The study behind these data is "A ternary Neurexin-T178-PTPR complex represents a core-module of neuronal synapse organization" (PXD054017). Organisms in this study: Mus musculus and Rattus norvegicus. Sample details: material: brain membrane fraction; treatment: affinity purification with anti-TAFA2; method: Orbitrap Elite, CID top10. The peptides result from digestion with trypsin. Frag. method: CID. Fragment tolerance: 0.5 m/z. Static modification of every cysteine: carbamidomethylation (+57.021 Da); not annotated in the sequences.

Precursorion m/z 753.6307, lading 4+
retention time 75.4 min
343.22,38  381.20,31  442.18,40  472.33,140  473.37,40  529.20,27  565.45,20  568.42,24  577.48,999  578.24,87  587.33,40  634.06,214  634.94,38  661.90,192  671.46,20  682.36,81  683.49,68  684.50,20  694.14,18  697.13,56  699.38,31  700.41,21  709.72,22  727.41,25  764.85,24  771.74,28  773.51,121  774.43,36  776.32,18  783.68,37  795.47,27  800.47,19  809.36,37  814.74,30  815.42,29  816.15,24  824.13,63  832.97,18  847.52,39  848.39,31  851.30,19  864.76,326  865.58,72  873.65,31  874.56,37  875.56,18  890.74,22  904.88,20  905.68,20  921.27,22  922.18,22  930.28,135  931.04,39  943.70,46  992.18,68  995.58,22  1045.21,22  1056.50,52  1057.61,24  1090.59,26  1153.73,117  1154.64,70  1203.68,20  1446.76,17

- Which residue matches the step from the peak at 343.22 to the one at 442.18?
  The spacing of 98.96 matches valine (V), whose residue mass is 99.07.

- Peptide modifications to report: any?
  No, none.

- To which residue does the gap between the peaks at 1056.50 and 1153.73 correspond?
  The residue matching the gap of 97.23 is proline (P), residue mass 97.05.

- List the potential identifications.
  NDLVSGIDEFLDQVTVLPPGEWDPSIR
ID confidence: 0.99

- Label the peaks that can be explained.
  b3 (343.22) | b4 (442.18) | y4 (472.33) | y4 13C (473.37) | y10++ (577.48) | y5 (587.33) | y11++ (634.06) | b7-NH3 (682.36) | b7 (699.38) | y6 or b14++ (773.51) | y14++ (783.68) | b15++ (824.13) | y15++ (847.52) | b16-H2O++ (864.76) | b16++ (873.65) | b17++ (930.28) | y9 (1056.50) | y9 13C (1057.61) | b10 (1090.59) | y10 (1153.73) | y10 13C (1154.64) | b11 (1203.68) | b13 (1446.76)